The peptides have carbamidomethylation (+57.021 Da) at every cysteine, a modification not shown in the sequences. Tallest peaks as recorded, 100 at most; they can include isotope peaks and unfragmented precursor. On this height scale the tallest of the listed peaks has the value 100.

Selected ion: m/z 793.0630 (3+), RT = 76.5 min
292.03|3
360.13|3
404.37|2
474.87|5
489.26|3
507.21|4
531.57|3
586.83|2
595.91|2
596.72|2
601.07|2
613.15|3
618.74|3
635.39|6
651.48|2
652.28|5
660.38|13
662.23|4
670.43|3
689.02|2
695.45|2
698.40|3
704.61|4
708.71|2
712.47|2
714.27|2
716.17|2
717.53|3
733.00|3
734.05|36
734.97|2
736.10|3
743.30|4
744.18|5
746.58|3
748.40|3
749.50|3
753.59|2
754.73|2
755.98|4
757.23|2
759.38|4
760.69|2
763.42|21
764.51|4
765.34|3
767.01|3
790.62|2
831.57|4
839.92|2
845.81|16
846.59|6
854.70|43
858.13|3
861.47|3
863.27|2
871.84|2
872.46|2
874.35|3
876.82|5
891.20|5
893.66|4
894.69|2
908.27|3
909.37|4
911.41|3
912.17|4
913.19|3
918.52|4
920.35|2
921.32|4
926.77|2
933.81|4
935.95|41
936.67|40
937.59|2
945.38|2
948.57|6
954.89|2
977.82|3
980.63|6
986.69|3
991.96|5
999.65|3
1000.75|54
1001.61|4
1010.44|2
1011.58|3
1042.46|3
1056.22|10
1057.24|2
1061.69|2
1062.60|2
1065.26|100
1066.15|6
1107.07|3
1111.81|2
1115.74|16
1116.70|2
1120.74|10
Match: FTEEYQLFEELGKGAFS(fo)VVR [very likely]
Chemical formula: C110H161N25O34 | Error: +1.4 ppm | Bonds covered: 11 of 19 | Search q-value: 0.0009 | Neutral mass: 2376.167 Da | Stretches of unproven order: Q6-L7, G12-K13, G14-A15, F16-R20
Matched peaks:
| m/z | ion |
|---|---|
| 507.21 | b4 |
| 635.39 | y5 |
| 660.38 | y12^2 |
| 670.43 | b5 |
| 734.05 | y13^2 |
| 763.42 | y7 |
| 764.51 | y7+i |
| 845.81 | y15-18^2 or y15-17^2 |
| 854.70 | y15^2 |
| 911.41 | b7 |
| 935.95 | y16^2 |
| 948.57 | y9 |
| 1000.75 | y17^2 |
| 1056.22 | y18-18^2 |
| 1061.69 | y10 |
| 1065.26 | y18^2 |
| 1115.74 | y19^2 |

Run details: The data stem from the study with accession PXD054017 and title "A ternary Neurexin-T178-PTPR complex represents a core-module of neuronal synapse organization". Species in the dataset: Mus musculus and Rattus norvegicus. Sample conditions: material: brain membrane fraction; treatment: affinity purification with anti-GBRG2; method: Orbitrap Elite, CID top10. The proteins were cleaved with trypsin. Fragment m/z values are accurate only to about 0.5.